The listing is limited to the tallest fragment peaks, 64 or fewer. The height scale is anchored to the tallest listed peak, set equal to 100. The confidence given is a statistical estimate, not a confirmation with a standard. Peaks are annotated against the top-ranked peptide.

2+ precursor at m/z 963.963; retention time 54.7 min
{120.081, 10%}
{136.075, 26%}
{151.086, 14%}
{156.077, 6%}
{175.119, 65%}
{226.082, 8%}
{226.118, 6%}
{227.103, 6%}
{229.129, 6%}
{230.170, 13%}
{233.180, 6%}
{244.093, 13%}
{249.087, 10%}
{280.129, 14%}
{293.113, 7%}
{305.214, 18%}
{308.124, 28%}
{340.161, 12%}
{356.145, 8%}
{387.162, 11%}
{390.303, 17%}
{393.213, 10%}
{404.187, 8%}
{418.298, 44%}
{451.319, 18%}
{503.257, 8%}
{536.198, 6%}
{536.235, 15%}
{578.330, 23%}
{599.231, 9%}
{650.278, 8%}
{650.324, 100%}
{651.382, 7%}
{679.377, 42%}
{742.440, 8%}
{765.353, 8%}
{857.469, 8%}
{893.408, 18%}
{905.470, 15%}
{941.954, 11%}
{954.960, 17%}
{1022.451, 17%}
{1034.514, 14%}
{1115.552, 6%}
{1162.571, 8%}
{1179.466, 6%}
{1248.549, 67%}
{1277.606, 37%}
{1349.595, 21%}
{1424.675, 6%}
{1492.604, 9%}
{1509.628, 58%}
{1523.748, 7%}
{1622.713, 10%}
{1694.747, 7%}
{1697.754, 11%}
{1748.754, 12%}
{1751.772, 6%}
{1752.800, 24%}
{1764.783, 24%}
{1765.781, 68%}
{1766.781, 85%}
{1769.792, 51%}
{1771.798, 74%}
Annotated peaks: 120.081 [imm F] | 175.119 [y1] | 227.103 [int. PE] | 244.093 [int. QD] | 305.214 [whole tag] | 356.145 [int. PEE] | 387.162 [y3-NH3] | 390.303 [a1] | 404.187 [y3] | 418.298 [b1] | 503.257 [y4] | 578.330 [b2] | 599.231 [int. PEEQD] | 650.324 [y5] | 651.382 [a3] | 679.377 [b3] | 765.353 [y6] | 893.408 [y7] | 905.470 [b5] | 954.960 [p-H2O²⁺] | 1022.451 [y8] | 1034.514 [b6] | 1162.571 [b7] | 1248.549 [y10] | 1277.606 [b8] | 1349.595 [y11] | 1424.675 [b9] | 1492.604 [y12-NH3] | 1509.628 [y12] | 1523.748 [b10] | 1752.800 [b12]
Candidate: [+304.2071]-IC[+57.0215]TPEEQDFVNDR [99%]
Modified residues: a TMTpro tag on the N-terminus and carbamidomethylation on C2; Molecular formula: C75[13C]7H128N20[15N]2O29S; Theoretical neutral mass: 1925.9114 Da; Organism: Mus musculus; Measured neutral mass: 1925.911 Da; Stretches of unproven order: P4-E5, N11-D12

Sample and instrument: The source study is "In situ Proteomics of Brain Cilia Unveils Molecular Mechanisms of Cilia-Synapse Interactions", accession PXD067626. Sample organism: Mus musculus. Experimental condition: extract: streptavidin-enriched biotinylated proteins; fraction: fraction 1. The peptides result from digestion with trypsin. Fragmentation was done with HCD.